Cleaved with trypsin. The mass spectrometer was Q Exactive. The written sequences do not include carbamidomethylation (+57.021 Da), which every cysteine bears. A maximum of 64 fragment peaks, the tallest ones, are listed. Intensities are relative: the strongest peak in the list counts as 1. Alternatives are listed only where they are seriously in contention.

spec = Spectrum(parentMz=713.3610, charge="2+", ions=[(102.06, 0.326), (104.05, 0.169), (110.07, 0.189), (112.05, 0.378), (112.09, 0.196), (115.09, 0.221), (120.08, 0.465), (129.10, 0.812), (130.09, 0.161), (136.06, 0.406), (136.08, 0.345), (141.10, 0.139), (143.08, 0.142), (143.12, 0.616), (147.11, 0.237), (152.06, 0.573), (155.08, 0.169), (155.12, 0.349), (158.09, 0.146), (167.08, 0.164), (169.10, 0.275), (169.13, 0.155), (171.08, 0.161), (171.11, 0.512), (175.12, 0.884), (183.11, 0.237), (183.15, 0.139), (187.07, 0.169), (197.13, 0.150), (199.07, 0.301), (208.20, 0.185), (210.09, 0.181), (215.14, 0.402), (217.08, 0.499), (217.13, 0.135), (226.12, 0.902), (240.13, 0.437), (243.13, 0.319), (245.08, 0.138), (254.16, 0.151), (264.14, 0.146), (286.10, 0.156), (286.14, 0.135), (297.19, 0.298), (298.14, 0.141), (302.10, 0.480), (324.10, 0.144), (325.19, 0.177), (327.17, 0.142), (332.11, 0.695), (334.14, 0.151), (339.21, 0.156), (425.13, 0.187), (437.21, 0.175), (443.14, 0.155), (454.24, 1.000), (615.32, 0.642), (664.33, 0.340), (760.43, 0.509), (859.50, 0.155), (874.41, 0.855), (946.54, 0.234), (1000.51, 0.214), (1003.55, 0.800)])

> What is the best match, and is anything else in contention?
1) AAT[+79.9663]VGSVSASVQIR (0.99)

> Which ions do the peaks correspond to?
- 226.12: b_3-H3PO4
- 175.12: y_1
- 1003.55: y_10
- 760.43: y_7
- 946.54: y_9
- 115.09: a_2
- 112.09: R-NH3 immonium
- 325.19: b_4-H3PO4
- 859.50: y_8
- 158.09: y_1-NH3
- 324.10: b_3
- 143.08: b_2

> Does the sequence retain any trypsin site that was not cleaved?
Missed sites: 0.

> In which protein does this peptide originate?
Nuclear distribution protein nudF-1 (nmp-2, Q7S7L4), residues 453 to 466.

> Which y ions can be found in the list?
y1, y7, y8, y9 and y10.